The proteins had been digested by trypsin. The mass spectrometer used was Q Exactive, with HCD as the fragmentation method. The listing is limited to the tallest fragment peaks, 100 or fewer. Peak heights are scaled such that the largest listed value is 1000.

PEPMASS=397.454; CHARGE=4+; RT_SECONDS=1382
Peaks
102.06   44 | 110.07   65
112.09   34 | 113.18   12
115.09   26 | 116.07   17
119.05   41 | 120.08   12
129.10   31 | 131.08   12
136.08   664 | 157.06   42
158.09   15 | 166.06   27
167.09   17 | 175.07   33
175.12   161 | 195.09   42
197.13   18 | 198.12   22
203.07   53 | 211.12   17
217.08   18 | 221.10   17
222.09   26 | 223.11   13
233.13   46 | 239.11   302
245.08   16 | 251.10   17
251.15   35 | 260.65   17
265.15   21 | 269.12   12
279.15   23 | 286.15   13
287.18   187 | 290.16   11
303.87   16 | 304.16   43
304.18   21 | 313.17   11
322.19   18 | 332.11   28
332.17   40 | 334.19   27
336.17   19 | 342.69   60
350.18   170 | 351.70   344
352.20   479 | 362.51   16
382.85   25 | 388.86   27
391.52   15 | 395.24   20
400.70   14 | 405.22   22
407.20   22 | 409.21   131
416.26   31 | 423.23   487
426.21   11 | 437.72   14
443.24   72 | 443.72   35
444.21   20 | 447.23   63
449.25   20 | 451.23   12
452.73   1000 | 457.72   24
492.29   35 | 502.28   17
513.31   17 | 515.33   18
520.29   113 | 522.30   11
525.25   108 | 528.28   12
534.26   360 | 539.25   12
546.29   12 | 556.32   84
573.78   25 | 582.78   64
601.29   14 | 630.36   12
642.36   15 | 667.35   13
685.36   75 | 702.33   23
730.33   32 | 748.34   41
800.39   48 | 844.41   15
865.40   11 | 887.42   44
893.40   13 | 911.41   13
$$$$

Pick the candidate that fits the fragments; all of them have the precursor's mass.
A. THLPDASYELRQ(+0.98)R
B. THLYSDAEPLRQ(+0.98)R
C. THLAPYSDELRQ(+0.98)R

C, that is, THLAPYSDELRQ(+0.98)R.

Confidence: high, 99%
Matched peaks:
m/z 102.06: immonium E
m/z 110.07: immonium H
m/z 112.09: immonium R-NH3
m/z 136.08: immonium Y
m/z 158.09: y1-NH3
m/z 175.07: int. SD-CO
m/z 175.12: y1
m/z 203.07: int. SD
m/z 211.12: a2
m/z 217.08: int. DE-CO
m/z 221.10: b2-H2O
m/z 223.11: int. YS-CO
m/z 239.11: b2
m/z 245.08: int. DE
m/z 251.10: int. YS
m/z 251.15: int. HL
m/z 260.65: b5²⁺
m/z 286.15: y2-H2O
m/z 287.18: y4²⁺
m/z 304.16: y2
m/z 322.19: int. HLA
m/z 332.11: int. SDE
m/z 334.19: b3-H2O
m/z 342.69: y5-H2O²⁺
m/z 351.70: y5²⁺
m/z 352.20: b3
m/z 388.86: y9³⁺
m/z 395.24: a4
m/z 400.70: y6-NH3²⁺
m/z 405.22: b4-H2O
m/z 409.21: y6²⁺
m/z 423.23: b4
m/z 443.24: y3-NH3
m/z 443.72: y7-H2O²⁺
m/z 444.21: y7-NH3²⁺
m/z 452.73: y7²⁺
m/z 492.29: a5
m/z 502.28: b5-H2O
m/z 520.29: b5
m/z 525.25: y8-H2O²⁺
m/z 528.28: int. ELRQ(+0.98)
m/z 534.26: y8²⁺
m/z 556.32: y4-NH3
m/z 573.78: y9-H2O²⁺
m/z 582.78: y9²⁺
m/z 685.36: y5-NH3
m/z 800.39: y6-NH3
m/z 887.42: y7-NH3